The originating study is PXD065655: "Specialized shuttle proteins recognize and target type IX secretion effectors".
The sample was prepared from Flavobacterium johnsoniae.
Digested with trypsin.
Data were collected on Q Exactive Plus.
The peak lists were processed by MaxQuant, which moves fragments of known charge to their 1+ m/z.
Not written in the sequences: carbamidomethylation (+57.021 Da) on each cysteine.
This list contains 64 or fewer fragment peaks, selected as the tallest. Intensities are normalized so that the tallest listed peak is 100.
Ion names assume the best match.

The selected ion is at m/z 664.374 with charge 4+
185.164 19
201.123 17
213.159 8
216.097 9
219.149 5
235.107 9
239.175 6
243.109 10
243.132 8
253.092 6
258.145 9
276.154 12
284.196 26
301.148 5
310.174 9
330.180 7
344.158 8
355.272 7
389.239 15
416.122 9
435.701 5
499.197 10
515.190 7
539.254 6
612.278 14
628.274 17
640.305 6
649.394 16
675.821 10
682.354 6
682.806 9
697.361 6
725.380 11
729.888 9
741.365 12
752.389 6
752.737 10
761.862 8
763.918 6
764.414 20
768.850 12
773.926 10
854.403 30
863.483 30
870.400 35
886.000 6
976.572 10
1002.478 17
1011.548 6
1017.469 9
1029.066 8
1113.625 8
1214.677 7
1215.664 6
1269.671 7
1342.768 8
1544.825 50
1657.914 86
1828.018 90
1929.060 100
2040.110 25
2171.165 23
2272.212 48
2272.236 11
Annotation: 276.15 y2 | 389.24 y3 | 649.39 y5 | 764.41 y6 | 863.48 y7 | 976.57 y8 | 1113.63 y9 | 1214.68 y10 | 1342.77 y11 | 1544.83 y13 | 1657.91 y14 | 886.00 y15^2 | 1828.02 y16 | 1929.06 y17 | 1029.07 y18^2 | 2171.17 y19 | 2272.21 y20 | 284.20 b3 | 258.15 y2-H2O | 763.92 y13-H2O^2 | 2040.11 y18-NH3 | 185.16 IV-CO internal | 201.12 VT internal | 213.16 IV internal | 216.10 TN internal | 243.11 NQ internal | 243.13 LE internal | 344.16 TNQ internal
Proposed peptide: IGIVTNQTGILSDKTHLVDFLLEK
Match confidence: very high, 99%
Formula: C120H200N30O37
Calculated monoisotopic mass: 2653.4691 Da
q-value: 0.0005
Source protein: Uncharacterized conserved protein YbbC, DUF1343 family (SAMN05444388_102378, A0A1M5J472)
Taxon: Flavobacterium johnsoniae
Neutral mass: 2653.467 Da
Order taken from the database: I1-I3, S12-D13, F20-L21, E23-K24